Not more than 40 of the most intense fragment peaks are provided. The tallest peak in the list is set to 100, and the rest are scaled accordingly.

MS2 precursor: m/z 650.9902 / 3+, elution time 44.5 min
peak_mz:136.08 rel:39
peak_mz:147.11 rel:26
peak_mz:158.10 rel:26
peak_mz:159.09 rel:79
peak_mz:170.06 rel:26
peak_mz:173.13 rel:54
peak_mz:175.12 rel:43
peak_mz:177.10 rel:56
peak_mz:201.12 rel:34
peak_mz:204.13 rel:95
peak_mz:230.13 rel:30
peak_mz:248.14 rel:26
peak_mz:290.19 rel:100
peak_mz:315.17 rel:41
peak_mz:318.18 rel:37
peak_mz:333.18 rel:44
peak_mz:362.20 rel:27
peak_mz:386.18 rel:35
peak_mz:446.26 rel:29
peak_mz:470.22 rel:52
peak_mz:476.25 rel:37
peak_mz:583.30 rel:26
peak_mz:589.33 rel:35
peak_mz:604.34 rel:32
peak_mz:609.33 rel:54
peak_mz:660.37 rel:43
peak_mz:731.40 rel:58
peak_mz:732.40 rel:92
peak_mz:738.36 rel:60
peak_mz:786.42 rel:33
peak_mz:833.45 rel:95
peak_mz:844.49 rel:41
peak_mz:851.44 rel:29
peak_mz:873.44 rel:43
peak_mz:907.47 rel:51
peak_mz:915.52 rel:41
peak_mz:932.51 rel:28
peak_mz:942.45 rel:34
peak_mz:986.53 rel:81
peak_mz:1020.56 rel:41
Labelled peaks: {"y1": 147.11, "y2": 204.13, "y3": 333.18, "y4": 446.26, "y5": 609.33, "y6": 738.36, "y7": 851.44, "b4": 470.22, "b5": 583.30, "b10": 942.45, "y3-H2O": 315.17, "y7-H2O": 833.45, "a2": 248.14, "imm(Y)": 136.08}
Suggested sequence: [Carbamidomethyl]-AFGHISTGGGASLEYLEGK 45%; or AFGH[Carbamidomethyl]ISTGGGASLEYLEGK 20%
The peaks do not settle the modification site.

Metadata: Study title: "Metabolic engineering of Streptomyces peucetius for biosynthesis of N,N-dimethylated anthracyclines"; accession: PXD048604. The analysed material came from Streptomyces peucetius subsp. caesius. Enzymatic digestion was performed using trypsin. Run on Q Exactive HF, fragmented with HCD.